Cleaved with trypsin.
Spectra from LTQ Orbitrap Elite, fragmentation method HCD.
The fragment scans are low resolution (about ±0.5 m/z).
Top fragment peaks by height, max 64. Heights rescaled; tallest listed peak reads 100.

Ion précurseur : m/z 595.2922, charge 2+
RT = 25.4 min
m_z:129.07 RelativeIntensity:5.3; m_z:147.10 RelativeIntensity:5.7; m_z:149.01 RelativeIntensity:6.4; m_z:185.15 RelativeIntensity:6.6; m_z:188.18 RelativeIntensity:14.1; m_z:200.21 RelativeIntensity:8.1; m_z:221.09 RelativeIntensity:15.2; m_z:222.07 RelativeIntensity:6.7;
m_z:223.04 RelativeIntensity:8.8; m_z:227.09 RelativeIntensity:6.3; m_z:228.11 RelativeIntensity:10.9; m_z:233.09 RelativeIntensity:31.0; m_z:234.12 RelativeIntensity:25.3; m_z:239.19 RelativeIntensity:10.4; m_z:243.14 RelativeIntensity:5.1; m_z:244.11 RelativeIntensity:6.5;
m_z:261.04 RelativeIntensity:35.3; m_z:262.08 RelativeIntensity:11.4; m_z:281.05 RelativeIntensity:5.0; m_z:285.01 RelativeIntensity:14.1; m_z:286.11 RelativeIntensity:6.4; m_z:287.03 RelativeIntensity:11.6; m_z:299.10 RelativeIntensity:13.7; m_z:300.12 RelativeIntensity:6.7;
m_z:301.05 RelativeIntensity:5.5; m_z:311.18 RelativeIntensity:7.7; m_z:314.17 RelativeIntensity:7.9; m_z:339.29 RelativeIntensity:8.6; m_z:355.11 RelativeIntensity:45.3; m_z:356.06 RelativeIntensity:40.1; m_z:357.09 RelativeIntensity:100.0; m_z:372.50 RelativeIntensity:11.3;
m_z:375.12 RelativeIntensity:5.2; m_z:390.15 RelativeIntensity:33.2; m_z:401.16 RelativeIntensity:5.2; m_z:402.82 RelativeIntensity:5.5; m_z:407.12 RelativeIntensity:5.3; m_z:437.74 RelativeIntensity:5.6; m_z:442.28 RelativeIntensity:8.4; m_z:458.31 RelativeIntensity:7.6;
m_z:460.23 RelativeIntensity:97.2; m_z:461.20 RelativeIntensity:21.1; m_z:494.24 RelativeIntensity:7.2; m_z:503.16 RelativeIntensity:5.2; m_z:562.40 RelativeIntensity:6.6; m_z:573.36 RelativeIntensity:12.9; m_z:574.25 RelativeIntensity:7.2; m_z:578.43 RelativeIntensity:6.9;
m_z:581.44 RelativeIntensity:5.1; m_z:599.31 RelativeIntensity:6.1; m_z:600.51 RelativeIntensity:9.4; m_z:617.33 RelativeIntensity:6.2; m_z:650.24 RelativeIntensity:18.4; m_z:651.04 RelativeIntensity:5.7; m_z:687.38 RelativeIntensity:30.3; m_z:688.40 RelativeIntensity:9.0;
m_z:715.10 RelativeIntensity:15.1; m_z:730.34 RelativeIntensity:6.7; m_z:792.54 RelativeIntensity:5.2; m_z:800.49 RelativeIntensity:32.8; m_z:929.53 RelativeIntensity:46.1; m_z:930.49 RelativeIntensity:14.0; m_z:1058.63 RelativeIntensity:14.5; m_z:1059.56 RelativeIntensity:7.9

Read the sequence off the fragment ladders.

The precursor appears at m/z 595.2922 with charge 2+; its neutral mass is 1188.570 Da.

For the y series, read from the C-terminus and start from water plus a proton (19.018):
y1 147.10: +128.08 = K/Q
y2 234.12: +87.02 = S
y4 460.23: +226.11 = a gap consistent with E + P, or L/I + L/I
y5 573.36: +113.13 = L/I
y6 687.38: +114.02 = N
y7 800.49: +113.11 = L/I
y8 929.53: +129.04 = E
y9 1058.63: +129.10 = E
From: last y ion; to: whole peptide (MH+); difference: 130.95 = M

b series, read from the N-terminus, starting from a proton (1.007):
b2 261.04: +260.03 = a gap consistent with E + M, or F + L/I, or L/I + M(+15.99), or P + Y
b3 390.15: +129.11 = E
b4 503.16: +113.01 = L/I
b5 617.33: +114.17 = N
b6 730.34: +113.01 = L/I

The steps fix MEELNL[226.11 Da]S(K/Q), where a mass stands for residues that they leave open. I and L are not distinguished.

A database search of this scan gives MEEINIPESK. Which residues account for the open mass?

- PE: calculated 226.095, observed 226.11
Its calculated mass is 1188.570 Da, and the precursor gives 1188.570.

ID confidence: 99%
Fragment annotation:
129.07  y1-H2O
147.10  y1
233.09  a2
234.12  y2
243.14  b2-H2O
244.11  b2-NH3
261.04  b2
287.03  y5²⁺
390.15  b3
442.28  y4-H2O
460.23  y4
461.20  y4+i
503.16  b4
573.36  y5
599.31  b5-H2O
617.33  b5
687.38  y6
688.40  y6+i
730.34  b6
800.49  y7
929.53  y8
930.49  y8+i
1058.63  y9
1059.56  y9+i